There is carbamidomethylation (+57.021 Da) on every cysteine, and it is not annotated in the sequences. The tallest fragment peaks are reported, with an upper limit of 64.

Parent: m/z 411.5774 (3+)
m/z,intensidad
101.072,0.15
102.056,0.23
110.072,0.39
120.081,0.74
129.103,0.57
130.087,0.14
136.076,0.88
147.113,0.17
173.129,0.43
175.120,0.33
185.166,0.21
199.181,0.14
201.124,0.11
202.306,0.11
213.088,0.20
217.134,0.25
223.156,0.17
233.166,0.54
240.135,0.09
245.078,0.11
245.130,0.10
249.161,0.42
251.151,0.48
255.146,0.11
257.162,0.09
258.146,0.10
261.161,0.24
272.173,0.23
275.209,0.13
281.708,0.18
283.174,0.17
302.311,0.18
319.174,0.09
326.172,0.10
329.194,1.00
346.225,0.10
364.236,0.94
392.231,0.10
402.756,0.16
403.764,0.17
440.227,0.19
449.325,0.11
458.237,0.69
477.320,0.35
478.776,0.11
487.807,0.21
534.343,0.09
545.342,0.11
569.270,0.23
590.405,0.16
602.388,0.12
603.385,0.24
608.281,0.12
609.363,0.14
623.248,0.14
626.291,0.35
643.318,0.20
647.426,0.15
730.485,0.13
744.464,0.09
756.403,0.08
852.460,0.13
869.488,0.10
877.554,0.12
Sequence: ILHLLGQEGPR
Est. probability: 99%
Modified residues: none
Precursor mass error: +5.4 ppm
Cleavages seen: 8 of 10
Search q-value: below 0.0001
Neutral mass: 1231.710 Da
Order taken from the database: I1-H3
Identified fragments: Imm-Q = 101.07, Imm-E = 102.06, Imm-H = 110.07, y1 = 175.12, a2 = 199.18, y2-NH3 = 255.15, y2 = 272.17, y3 = 329.19, b3-H2O = 346.23, b3 = 364.24, y4-H2O = 440.23, a4 = 449.33, y4 = 458.24, b4 = 477.32, y5-NH3 = 569.27, b5 = 590.41, y6-NH3 = 626.29, y6 = 643.32, b6 = 647.43, y7 = 756.40, y8-NH3 = 852.46, y8 = 869.49

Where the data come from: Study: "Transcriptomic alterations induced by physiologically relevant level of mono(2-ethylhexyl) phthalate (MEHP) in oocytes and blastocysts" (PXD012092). This sample is of Bos taurus origin. The digest was prepared with trypsin. Instrument: Q Exactive.